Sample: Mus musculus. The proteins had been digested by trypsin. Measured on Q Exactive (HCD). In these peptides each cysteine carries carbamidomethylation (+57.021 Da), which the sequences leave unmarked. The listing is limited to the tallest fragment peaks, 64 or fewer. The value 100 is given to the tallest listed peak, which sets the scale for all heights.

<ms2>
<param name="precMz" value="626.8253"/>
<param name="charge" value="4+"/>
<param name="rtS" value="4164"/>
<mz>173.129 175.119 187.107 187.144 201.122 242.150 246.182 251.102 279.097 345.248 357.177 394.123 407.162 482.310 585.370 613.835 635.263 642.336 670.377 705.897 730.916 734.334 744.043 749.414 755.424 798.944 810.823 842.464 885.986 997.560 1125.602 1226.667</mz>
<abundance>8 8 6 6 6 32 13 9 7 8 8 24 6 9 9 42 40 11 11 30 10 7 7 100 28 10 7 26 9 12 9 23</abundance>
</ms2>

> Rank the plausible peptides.
LQDYDVSSVSALTQK[+114.0429]LCHVVK, 0.99

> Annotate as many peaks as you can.
246.18 -> y2; 345.25 -> y3; 173.13 -> y3++; 482.31 -> y4; 642.34 -> y5; 755.42 -> y6; 997.56 -> y7; 1125.60 -> y8; 1226.67 -> y9; 613.84 -> y9++; 670.38 -> y10++; 705.90 -> y11++; 749.41 -> y12++; 798.94 -> y13++; 842.46 -> y14++; 885.99 -> y15++; 242.15 -> b2; 357.18 -> b3; 635.26 -> b5; 734.33 -> b6; 187.11 -> VS internal; 251.10 -> DY-CO internal; 279.10 -> DY internal; 394.12 -> DYD internal

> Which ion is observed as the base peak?
mz=749.414; ion=y12++; description=the last 12 residues (SALTQKLCHVVK), charge 2+

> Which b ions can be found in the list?
b2, b3, b5 and b6.

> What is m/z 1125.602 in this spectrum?
m/z 1125.602 is labelled y8, which refers to the last 8 residues (QKLCHVVK), charge 1+.